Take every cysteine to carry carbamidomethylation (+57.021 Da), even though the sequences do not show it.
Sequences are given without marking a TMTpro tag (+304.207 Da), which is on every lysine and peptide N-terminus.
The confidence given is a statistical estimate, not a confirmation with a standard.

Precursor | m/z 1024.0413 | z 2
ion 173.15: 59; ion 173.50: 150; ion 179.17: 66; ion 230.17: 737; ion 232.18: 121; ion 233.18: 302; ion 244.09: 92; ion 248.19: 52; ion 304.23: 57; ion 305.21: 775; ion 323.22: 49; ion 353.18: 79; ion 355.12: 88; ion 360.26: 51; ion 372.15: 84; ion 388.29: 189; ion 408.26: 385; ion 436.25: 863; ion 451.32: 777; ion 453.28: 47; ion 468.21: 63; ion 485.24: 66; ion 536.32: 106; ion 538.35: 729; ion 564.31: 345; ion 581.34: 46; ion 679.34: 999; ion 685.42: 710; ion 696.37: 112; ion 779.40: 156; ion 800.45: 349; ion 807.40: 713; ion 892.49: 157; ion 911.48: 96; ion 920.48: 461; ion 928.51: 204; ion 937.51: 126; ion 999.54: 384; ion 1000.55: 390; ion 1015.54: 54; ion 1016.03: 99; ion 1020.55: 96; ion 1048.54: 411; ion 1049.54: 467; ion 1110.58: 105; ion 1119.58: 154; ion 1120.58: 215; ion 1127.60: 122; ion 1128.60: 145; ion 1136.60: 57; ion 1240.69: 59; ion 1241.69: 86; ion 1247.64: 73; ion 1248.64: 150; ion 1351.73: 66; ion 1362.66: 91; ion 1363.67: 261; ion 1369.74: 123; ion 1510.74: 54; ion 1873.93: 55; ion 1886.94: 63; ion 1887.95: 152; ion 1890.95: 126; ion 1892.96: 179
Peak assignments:
- y1 +K, 451.32
- y2 +S, 538.35
- y3 +F, 685.42
- y4 +D, 800.45
- y5 +Q, 928.51
- y6 +A, 999.54
- y7 +Q, 1127.60
- y8 +L, 1240.69
- b1 +M, 436.25
- b2 +Q, 564.31
- b3 +D, 679.34
- b4 +Q, 807.40
- b5 +L, 920.48
- b6 +Q, 1048.54
- b7 +A, 1119.58
- b8 +Q, 1247.64
- b9 +D, 1362.66
- y5-NH3, 911.48
- y7-NH3, 1110.58
- y9-NH3, 1351.73
- a1, 408.26
- a2, 536.32
- a4, 779.40
- a5, 892.49
- a6, 1020.55
- int QD, 244.09
- int QDQ, 372.15
- int QDQL, 485.24
- tag ion, 305.21
- y6 M+1, 1000.55
- b6 M+1, 1049.54
- y7 M+1, 1128.60
- y8 M+1, 1241.69
Peptide call: MQDQLQAQDFSK
Assignment confidence: 99%
Calculated monoisotopic mass: 2046.0701 Da
Mass error: -1.0 ppm
Bond coverage: 11 of 11
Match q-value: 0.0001
Source protein: EH domain-containing protein 3 (Ehd3, Q8R491)

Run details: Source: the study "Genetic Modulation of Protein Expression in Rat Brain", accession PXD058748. Material from Rattus norvegicus was analysed. Protease for the digest: trypsin. Mass spectrometer Orbitrap Fusion, fragmentation HCD.